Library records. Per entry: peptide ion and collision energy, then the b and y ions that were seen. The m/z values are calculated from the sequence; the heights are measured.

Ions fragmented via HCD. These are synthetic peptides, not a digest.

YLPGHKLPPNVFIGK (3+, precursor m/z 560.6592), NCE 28
147.113;5 y1+
204.134;6 y2+
277.155;22 b2+
317.218;5 y3+
436.255;36 y8++
464.287;6 y4+
556.845;1 y10++
563.355;3 y5+
625.374;8 y11++
653.885;8 y12++
677.398;3 y6+
702.411;100 y13++
758.954;1 y14++
774.451;12 y7+
809.467;5 b7+
871.504;45 y8+
984.588;12 y9+
1112.683;3 y10+

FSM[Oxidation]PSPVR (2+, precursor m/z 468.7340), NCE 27
175.119;4 y1+
235.108;5 b2+
278.166;2 y5++
351.684;20 y6++
371.240;4 y3+
382.143;6 b3+
395.200;4 y7++
458.272;3 y4+
555.325;100 y5+
702.360;10 y6+
789.392;5 y7+

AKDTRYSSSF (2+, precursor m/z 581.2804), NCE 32
166.086;29 y1+
200.139;10 b2+
253.118;18 y2+
315.166;4 b3+
455.225;4 b8++
498.741;8 b9++
545.762;17 y9++
735.378;3 b6+
746.347;5 y6+
822.410;6 b7+
847.394;35 y7+
909.442;7 b8+
962.421;100 y8+
996.474;9 b9+

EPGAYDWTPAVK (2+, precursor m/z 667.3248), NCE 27
147.113;19 y1+
227.103;3 b2+
246.181;8 y2+
317.218;4 y3+
355.161;3 b4+
414.271;79 y4+
490.248;8 y8++
515.319;32 y5+
518.225;2 b5+
554.277;1 y10++
602.803;16 y11++
701.398;44 y6+
816.425;100 y7+
920.378;2 b8+
979.488;73 y8+
1050.526;4 y9+
1107.547;17 y10+

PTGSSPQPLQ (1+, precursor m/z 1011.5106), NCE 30
147.076;18 y1+
199.108;10 b2+
260.160;11 y2+
343.161;11 b4+
357.213;100 y3+
430.193;11 b5+
527.246;15 b6+
655.305;18 b7+
865.441;59 b9+

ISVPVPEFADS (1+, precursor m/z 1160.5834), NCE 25
397.245;3 b4+
439.182;3 y4+
496.313;2 b5+
665.278;100 y6+
722.408;2 b7+
861.399;61 y8+
869.477;2 b8+
940.514;2 b9+
960.467;7 y9+
1055.541;2 b10+

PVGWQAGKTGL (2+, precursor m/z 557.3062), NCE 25
132.102;3 y1+
189.123;5 y2+
197.128;45 b2+
254.150;18 b3+
290.171;13 y3+
337.695;1 y7++
412.724;1 b8++
418.266;5 y4+
430.735;2 y8++
440.229;19 b4+
459.246;1 y9++
463.248;11 b9++
475.287;22 y5+
491.759;10 b10++
508.780;7 y10++
546.325;35 y6+
568.288;17 b5+
639.325;12 b6+
674.383;28 y7+
696.346;3 b7+
824.441;16 b8+
860.462;12 y8+
917.484;100 y9+
925.489;4 b9+
982.510;2 b10+
1016.552;16 y10+

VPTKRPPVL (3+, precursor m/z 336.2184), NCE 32
132.102;51 y1+
197.128;8 b2+
231.170;2 y2+
291.690;2 b5++
328.223;5 y3+
340.216;7 b6++
388.742;27 b7++
405.763;6 y7++
425.276;38 y4+
426.271;6 b4+
454.290;15 y8++
581.377;26 y5+
582.372;7 b5+
679.425;49 b6+
709.472;63 y6+
776.478;14 b7+
810.520;100 y7+

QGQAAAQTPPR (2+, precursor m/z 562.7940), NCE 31
175.119;8 y1+
186.087;15 b2+
272.172;8 y2+
314.146;27 b3+
369.224;85 y3+
385.183;7 b4+
456.220;4 b5+
470.272;46 y4+
527.257;3 b6+
598.331;46 y5+
655.316;1 b7+
669.368;100 y6+
740.405;82 y7+
811.442;78 y8+
939.501;29 y9+
996.522;17 y10+

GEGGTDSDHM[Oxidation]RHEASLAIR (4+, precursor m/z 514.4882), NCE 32
175.119;9 y1+
187.071;28 b2+
244.093;2 b3+
359.240;5 y3+
446.235;8 y11+++
448.751;4 y8++
472.324;4 y4+
513.588;18 y13+++
526.802;7 y9++
551.930;11 y14+++
559.356;7 y5+
585.613;12 y15+++
600.319;7 y10++
604.620;16 y16+++
623.627;100 y17+++
630.393;14 y6+
668.849;11 y11++
726.362;3 y12++
759.436;6 y7+
769.878;8 y13++
827.392;6 y14++
877.916;3 y15++

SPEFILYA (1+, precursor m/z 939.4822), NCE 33
185.092;21 b2+
253.118;7 y2+
314.135;71 b3+
461.203;100 b4+
574.287;61 b5+
687.371;18 b6+

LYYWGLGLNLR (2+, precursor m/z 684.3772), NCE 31
175.119;7 y1+
277.155;59 b2+
288.203;3 y2+
402.246;4 y3+
440.218;14 b3+
464.772;3 y8++
515.330;5 y4+
546.303;2 y9++
572.352;36 y5+
626.297;5 b4+
627.835;1 y10++
683.319;5 b5+
685.436;18 y6+
742.457;100 y7+
796.403;1 b6+
928.536;71 y8+
1091.600;54 y9+

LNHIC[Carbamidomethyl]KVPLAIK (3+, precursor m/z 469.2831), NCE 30
147.113;20 y1+
228.134;6 b2+
260.197;10 y2+
271.189;35 y5++
331.234;15 y3+
365.193;24 b3+
383.705;17 b6++
433.239;23 b7++
444.318;10 y4+
464.786;4 y8++
478.277;12 b4+
481.766;1 b8++
521.328;3 y9++
541.371;100 y5+
573.826;5 b10++
589.858;15 y10++
638.308;14 b5+
640.439;8 y6+
646.879;15 y11++
766.403;12 b6+
768.534;2 y7+
865.471;7 b7+
928.565;6 y8+
1041.649;4 y9+

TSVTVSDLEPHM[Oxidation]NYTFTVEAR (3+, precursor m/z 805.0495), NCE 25
175.119;1 y1+
189.087;16 b2+
246.156;5 y2+
288.155;10 b3+
375.199;3 y3+
389.203;15 b4+
474.267;2 y4+
488.271;5 b5+
575.315;4 y5+
690.330;1 b7+
692.819;7 y11++
722.383;4 y6+
741.346;58 y12++
805.867;6 y13++
823.431;5 y7+
862.409;14 y14++
919.917;19 b16++
932.457;5 b9+
963.439;100 y16++
986.494;2 y8+
1012.973;40 y17++
1063.497;73 y18++
1100.537;3 y9+
1113.031;15 y19++
1156.547;2 y20++
1247.573;2 y10+
1481.684;7 y12+